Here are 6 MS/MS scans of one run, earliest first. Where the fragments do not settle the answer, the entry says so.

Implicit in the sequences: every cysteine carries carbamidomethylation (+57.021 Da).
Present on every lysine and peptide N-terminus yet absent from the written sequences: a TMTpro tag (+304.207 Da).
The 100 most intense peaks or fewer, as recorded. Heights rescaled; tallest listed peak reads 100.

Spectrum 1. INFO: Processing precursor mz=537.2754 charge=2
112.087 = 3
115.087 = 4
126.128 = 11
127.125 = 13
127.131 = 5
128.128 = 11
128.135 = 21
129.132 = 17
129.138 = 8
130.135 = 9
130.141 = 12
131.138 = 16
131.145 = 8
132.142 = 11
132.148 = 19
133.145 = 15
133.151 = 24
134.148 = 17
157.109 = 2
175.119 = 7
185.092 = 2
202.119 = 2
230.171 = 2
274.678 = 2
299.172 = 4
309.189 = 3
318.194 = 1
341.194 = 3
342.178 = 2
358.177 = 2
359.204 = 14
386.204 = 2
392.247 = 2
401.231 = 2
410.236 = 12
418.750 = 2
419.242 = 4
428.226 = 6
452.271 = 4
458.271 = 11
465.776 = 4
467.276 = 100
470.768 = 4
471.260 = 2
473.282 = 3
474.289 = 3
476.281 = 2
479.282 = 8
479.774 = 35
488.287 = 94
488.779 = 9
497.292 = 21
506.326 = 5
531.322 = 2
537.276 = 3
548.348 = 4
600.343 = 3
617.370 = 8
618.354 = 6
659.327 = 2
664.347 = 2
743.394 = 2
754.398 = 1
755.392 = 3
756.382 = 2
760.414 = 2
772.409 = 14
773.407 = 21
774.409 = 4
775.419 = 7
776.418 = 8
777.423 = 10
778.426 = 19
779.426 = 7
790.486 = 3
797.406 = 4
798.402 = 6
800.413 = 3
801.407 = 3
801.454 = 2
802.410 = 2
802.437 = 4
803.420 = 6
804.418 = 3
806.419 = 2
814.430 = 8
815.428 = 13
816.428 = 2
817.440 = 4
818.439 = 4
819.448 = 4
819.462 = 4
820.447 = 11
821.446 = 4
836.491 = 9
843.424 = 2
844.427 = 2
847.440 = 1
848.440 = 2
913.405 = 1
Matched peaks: nothing assigned
Peptide call: no confident match

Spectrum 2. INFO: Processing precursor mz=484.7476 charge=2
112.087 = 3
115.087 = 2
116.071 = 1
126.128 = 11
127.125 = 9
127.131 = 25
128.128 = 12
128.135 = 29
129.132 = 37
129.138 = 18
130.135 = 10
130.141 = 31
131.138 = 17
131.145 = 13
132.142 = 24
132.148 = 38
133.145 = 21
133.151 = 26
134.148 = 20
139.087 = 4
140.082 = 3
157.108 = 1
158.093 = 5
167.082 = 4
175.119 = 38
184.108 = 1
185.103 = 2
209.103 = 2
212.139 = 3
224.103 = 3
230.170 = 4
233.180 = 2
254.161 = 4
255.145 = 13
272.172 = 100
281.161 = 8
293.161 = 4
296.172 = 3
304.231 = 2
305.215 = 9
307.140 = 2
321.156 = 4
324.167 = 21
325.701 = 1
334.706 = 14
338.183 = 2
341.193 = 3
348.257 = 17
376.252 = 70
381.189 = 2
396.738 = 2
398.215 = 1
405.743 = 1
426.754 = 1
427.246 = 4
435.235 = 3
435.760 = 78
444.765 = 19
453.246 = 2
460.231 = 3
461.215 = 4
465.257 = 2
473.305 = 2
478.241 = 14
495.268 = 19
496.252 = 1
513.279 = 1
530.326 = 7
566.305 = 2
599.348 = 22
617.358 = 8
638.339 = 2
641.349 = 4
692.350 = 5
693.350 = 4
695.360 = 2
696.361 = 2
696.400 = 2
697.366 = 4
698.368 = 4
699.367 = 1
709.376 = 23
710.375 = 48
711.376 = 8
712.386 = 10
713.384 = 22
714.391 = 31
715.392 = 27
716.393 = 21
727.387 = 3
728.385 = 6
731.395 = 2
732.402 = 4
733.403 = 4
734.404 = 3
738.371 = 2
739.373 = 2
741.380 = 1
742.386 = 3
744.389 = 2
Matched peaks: nothing assigned
Peptide call: no peptide assigned

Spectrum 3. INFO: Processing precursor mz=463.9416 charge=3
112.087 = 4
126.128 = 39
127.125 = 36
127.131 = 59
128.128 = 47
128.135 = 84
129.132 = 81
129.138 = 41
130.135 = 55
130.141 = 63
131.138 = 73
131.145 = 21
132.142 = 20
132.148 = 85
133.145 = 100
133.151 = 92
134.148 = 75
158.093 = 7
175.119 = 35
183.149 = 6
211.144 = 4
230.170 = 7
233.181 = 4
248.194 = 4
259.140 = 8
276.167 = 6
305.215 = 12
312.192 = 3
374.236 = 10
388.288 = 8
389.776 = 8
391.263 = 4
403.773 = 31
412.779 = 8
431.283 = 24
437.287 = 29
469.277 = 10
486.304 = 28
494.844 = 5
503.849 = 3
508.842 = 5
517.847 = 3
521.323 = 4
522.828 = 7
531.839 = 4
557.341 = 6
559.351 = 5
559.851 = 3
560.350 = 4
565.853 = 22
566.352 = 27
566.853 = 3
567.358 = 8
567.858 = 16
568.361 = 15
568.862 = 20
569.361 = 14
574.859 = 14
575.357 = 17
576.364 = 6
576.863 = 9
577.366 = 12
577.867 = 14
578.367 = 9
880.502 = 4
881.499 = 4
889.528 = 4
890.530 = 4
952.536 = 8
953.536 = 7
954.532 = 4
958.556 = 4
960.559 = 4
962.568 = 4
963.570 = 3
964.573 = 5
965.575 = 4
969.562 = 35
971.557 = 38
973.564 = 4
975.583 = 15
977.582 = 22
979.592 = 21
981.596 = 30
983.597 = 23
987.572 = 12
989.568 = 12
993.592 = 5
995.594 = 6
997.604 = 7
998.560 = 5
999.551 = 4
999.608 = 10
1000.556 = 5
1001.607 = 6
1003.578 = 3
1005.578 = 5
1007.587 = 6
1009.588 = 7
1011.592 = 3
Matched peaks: nothing assigned
Peptide call: none found

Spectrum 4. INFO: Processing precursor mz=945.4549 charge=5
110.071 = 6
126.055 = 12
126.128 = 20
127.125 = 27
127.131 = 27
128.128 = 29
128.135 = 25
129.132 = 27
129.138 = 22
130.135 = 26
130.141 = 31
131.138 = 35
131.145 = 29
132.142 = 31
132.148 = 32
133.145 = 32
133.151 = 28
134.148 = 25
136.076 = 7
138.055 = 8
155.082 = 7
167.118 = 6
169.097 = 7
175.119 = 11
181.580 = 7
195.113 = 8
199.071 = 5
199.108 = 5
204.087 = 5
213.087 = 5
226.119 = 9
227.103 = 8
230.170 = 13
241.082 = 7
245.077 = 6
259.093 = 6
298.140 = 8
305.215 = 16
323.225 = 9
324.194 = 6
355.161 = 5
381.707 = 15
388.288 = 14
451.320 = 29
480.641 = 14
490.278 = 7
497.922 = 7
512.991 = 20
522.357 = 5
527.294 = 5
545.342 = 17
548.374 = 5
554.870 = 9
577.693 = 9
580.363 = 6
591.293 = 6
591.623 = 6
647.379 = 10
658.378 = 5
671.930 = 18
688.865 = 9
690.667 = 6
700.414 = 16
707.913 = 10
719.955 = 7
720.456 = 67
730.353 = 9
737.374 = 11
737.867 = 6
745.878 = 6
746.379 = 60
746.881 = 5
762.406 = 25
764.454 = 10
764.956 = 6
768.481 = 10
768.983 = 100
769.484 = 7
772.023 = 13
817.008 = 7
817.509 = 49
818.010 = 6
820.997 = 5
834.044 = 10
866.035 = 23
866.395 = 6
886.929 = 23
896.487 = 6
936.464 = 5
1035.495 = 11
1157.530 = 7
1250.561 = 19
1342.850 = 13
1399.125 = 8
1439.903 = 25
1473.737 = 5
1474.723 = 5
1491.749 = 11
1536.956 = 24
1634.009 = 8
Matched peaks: nothing assigned
Peptide call: unidentified

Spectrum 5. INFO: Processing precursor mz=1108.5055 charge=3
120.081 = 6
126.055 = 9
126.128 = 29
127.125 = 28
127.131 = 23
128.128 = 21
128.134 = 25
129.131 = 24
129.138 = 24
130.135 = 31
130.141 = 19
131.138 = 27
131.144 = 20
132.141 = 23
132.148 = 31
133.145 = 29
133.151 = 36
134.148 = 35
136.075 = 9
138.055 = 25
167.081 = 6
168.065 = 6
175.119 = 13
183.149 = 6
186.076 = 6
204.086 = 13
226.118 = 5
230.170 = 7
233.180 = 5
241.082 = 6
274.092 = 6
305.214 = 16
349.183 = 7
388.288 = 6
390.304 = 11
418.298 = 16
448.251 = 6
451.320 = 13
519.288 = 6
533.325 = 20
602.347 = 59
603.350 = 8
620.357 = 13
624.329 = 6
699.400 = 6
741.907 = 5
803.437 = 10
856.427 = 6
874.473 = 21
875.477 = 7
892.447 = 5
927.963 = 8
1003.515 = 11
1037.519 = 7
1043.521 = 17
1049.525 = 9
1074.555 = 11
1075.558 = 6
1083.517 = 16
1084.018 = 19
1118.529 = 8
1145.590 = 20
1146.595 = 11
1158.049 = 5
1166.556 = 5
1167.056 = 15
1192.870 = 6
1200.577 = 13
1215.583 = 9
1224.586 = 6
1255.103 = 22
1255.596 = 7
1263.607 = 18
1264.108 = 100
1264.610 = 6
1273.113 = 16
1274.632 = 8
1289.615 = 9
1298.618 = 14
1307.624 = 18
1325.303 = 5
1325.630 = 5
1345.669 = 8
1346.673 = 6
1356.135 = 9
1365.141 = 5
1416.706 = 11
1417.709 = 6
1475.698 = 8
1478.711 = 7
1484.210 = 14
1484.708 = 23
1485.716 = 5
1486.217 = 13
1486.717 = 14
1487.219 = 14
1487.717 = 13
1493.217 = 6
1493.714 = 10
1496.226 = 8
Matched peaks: nothing assigned
Peptide call: no peptide assigned

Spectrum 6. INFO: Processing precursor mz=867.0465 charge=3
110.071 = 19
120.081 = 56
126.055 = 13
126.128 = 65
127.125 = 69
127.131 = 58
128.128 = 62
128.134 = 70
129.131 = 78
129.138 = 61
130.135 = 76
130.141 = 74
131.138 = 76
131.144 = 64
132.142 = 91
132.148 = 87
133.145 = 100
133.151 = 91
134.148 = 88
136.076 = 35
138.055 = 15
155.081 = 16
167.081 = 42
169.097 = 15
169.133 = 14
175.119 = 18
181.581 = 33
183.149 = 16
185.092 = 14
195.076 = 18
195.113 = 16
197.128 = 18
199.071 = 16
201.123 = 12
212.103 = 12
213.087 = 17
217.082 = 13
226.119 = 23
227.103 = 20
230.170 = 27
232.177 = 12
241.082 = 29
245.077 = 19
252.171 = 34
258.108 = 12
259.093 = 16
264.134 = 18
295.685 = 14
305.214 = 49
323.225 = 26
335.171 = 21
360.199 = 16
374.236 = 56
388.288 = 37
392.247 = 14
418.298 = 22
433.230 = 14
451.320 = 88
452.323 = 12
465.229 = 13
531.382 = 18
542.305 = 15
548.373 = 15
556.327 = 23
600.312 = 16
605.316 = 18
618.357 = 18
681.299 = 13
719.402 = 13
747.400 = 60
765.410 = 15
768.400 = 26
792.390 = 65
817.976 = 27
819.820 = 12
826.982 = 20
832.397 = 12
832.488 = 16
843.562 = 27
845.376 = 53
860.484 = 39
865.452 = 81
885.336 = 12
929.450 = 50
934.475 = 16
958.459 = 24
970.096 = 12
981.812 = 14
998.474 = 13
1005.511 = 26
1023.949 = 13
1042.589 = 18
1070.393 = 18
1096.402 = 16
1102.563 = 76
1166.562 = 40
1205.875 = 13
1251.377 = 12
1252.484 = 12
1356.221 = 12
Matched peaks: nothing assigned
Peptide call: no peptide assigned

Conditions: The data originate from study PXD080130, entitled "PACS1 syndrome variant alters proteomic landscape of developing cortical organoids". Species sampled: Homo sapiens. Recorded for this sample: material: cortical organoids. The digest was prepared with trypsin. Which instrument and fragmentation? Orbitrap Fusion Lumos and HCD.